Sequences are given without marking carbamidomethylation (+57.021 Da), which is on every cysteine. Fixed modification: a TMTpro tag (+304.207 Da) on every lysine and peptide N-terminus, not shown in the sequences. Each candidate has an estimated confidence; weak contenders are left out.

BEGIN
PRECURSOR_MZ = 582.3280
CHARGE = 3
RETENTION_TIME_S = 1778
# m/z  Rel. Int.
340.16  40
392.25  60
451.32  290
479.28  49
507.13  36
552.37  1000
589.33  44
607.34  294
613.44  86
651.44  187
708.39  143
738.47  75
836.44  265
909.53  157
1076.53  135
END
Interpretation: SSQTQGGGSVTK
Confidence in the match: 99%
Modifications: only the fixed ones
Molecular formula: C60[13C]14H127N17[15N]4O26
Theoretical neutral mass: 1743.9612 Da
Precursor error: +0.5 ppm
Explained intensity: 94%
Backbone bonds with an ion: 9 of 11
Precursor neutral mass: 1743.962 Da
Order taken from the database: none
Peak labels: 392.25 [b1] | 451.32 [y1] | 479.28 [b2] | 552.37 [y2] | 589.33 [b3-H2O] | 607.34 [b3] | 651.44 [y3] | 708.39 [b4] | 738.47 [y4] | 836.44 [b5] | 909.53 [y7] | 1076.53 [b9-H2O]

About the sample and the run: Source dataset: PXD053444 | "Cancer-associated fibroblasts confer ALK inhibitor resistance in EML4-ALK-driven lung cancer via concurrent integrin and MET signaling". The sample was sourced from Homo sapiens. Sample conditions: run type: fraction series; extract: whole proteome (no phospho-enrichment); tmt channels: vehicle (DMSO) or ALK inhibitor (AL1), monoculture or coculture with fibroblasts, 4 replicates each; fraction: 13. The digesting enzyme was trypsin. Instrument used: Q Exactive.